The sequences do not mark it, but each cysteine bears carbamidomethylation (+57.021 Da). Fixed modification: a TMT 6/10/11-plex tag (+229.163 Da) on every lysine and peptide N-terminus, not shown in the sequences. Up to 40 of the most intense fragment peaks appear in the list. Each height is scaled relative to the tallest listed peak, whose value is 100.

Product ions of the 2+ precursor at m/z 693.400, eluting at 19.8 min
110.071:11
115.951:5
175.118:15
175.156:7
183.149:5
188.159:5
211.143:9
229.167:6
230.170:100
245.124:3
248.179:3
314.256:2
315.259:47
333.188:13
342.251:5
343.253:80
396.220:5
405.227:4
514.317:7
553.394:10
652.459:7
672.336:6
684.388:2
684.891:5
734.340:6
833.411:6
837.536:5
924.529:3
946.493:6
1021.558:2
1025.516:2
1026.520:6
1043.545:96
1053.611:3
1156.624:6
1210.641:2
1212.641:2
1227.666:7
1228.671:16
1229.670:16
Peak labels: y(1) at 175.118, y(3) at 333.188, y(7) at 734.340, y(8) at 833.411, y(9) at 946.493, y(10) at 1043.545, b(1) at 343.253, b(3) at 553.394, b(4) at 652.459, b(6) at 837.536, b(8) at 1053.611, y(2)-NH3 at 245.124, y(10)-NH3 at 1026.520, a(1) at 315.259, precursor-H2O²⁺ at 684.388, precursor-NH3²⁺ at 684.891, internal-PL-CO at 183.149, internal-PL at 211.143, cleaved tag at 230.170
Match: LPLVNASEASR [0.99]
Modifications: only the fixed ones | Elemental formula: C57[13C]4H105N16[15N]O19 | Calculated monoisotopic mass: 1384.7877 Da | Explained intensity: 78% | Backbone bonds with an ion: 7 of 10 | From protein: 4-hydroxy-tetrahydrodipicolinate synthase (dapA, A0A5P6NDF7) | Location: 270-280 | Order taken from the database: N5-A6, S7-E8, A9-S10

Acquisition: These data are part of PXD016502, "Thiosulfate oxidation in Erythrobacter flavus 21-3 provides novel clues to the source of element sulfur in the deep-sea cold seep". This one is from Qipengyuania flava. Cells lysed in 8 M urea with sonication, reduced, alkylated and digested with trypsin; TMT labelled; high-pH reversed-phase fractionation into 18 fractions; nanoLC-MS/MS on a Q Exactive Plus with an EASY-nLC 1000. Sample conditions: strain: 21-3; genome: CP032228; material: cells; genotype: wild type; medium: 2216E marine broth in artificial seawater. Proteins were cut into peptides with trypsin. MS/MS on Q Exactive Plus, fragmentation by HCD.